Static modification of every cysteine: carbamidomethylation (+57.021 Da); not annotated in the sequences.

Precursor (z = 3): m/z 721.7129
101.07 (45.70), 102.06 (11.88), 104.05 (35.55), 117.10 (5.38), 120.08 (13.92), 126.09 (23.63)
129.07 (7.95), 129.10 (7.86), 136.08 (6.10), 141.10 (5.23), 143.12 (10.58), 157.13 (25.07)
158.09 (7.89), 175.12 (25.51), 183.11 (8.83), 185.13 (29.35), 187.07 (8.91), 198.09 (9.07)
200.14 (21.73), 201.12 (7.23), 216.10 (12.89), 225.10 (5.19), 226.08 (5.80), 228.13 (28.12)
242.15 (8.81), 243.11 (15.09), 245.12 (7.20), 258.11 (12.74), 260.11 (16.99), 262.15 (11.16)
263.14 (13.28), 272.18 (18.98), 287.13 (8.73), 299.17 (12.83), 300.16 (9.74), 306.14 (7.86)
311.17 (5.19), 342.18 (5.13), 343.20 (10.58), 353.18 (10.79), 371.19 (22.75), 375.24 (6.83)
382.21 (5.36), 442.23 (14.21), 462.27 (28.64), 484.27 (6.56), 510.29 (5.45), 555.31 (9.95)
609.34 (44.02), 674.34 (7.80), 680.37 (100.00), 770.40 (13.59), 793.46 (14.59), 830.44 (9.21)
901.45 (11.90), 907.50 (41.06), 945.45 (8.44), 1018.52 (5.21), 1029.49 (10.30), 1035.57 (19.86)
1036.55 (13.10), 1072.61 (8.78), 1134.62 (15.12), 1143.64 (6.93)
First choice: LAGELASQMQVQNIAFSLSR
Confidence: very strong
Mods: none
Elemental formula: C93H155N27O30S
Monoisotopic mass: 2162.1154 Da
Backbone bonds with an ion: 17 of 19
Protein: DUF541 domain-containing protein (H16_A2977, Q0K7G8)
Position in protein: 124-143
Organism: Cupriavidus necator
Ion assignments:
imm Q	101.07
imm E	102.06
imm M	104.05
imm F	120.08
int AG	129.07
a2	157.13
y1-NH3	158.09
y1	175.12
int SL-H2O	183.11
b2	185.13
int GE	187.07
int SQ-H2O	198.09
int QV-CO	200.14
int SL	201.12
int SQ	216.10
int QV	228.13
b3	242.15
int QN	243.11
y2-NH3	245.12
int AGE	258.11
int QM	260.11
y2	262.15
int ASQ	287.13
int NIA	299.17
int GEL	300.16
int AFS	306.14
int VQN	342.18
a4	343.20
b4-H2O	353.18
b4	371.19
y3	375.24
y4	462.27
b5	484.27
b6	555.31
y5	609.34
y6	680.37
b8	770.40
y7	793.46
b9	901.45
y8	907.50
y9-NH3	1018.52
b10	1029.49
y9	1035.57
y10	1134.62

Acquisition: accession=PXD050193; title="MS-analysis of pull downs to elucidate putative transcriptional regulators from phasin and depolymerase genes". The sample was prepared from Cupriavidus necator H16. Sample conditions: strain: Re2058/pCB113 (derived from H16); material: promoter pull-down eluate from crude protein extract; medium: mineral salts medium with canola oil and urea; treatment: promoter DNA pull-down. Proteins were digested with trypsin. The data come from Q Exactive HF. Fragment m/z values are singly charged equivalents where a charge could be assigned, and as recorded otherwise.